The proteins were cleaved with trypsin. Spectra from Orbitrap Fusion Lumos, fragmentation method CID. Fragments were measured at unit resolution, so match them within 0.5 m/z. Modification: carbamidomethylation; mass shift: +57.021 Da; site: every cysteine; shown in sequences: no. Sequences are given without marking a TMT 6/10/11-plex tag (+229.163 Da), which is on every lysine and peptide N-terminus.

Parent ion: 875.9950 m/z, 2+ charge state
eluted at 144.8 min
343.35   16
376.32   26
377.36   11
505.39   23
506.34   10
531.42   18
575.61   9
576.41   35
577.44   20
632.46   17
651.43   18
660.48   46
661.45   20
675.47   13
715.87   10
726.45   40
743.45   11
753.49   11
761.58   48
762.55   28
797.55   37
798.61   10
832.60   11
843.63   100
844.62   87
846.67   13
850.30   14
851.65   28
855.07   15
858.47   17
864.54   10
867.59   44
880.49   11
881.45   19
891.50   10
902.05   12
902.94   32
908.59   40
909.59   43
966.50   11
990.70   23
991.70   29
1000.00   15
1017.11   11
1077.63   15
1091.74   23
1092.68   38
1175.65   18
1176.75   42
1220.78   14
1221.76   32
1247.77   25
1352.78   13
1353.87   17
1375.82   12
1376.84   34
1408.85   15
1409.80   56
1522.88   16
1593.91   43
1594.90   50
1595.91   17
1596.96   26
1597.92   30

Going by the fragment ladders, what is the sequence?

The 2+ precursor ion, m/z 875.9950, has neutral mass 1749.975 Da.

y-ion series, C-terminus onward, starting at 19.018 (water plus a proton):
y1 376.32: +357.30 = K(+229.16)
y2 505.39: +129.07 = E
y3 576.41: +71.02 = A
y4 675.47: +99.06 = V
y6 843.63: +168.16 = a gap, perhaps A + P
y7 990.70: +147.07 = F
y8 1091.74: +101.04 = T
y9 1220.78: +129.04 = E
y11 1408.85: +188.07 = a gap, perhaps G + M, or S + T
From the final y ion to the whole peptide (MH+): 342.13 = L/I with the terminal +229.16

Start at 1.007 (a proton) and follow the b series from the N-terminus:
b1 343.35: +342.34 = L/I with the terminal +229.16
b3 531.42: +188.07 = a gap, perhaps G + M, or S + T
b4 660.48: +129.06 = E
b5 761.58: +101.10 = T
b6 908.59: +147.01 = F
b? 1175.65: +267.06 = a gap (residues unknown)
b? 1375.82: +200.17 = a gap, perhaps A + E, or L/I + S, or T + V
Last b ion to whole peptide (MH+, less water): 357.15 = K(+229.16)

The steps fix L[188.07]ETF[168.16]VAEK, where a mass stands for residues that they leave open. Leu and Ile weigh the same, so both are written L.

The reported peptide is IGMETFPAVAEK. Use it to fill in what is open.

188.07 = GM (calculated 188.062)
168.16 = PA (calculated 168.090)
Whole peptide: calculated 1749.974 Da, measured 1749.975.

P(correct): 99%
What each peak is: 343.35 = b1 | 376.32 = y1 | 505.39 = y2 | 506.34 = y2 isotope | 531.42 = b3 | 576.41 = y3 | 632.46 = a4 | 660.48 = b4 | 661.45 = b4 isotope | 675.47 = y4 | 743.45 = b5-H2O | 761.58 = b5 | 762.55 = b5 isotope | 843.63 = y6 | 908.59 = b6 | 990.70 = y7 | 1091.74 = y8 | 1175.65 = b9 | 1220.78 = y9 | 1375.82 = b11 | 1408.85 = y11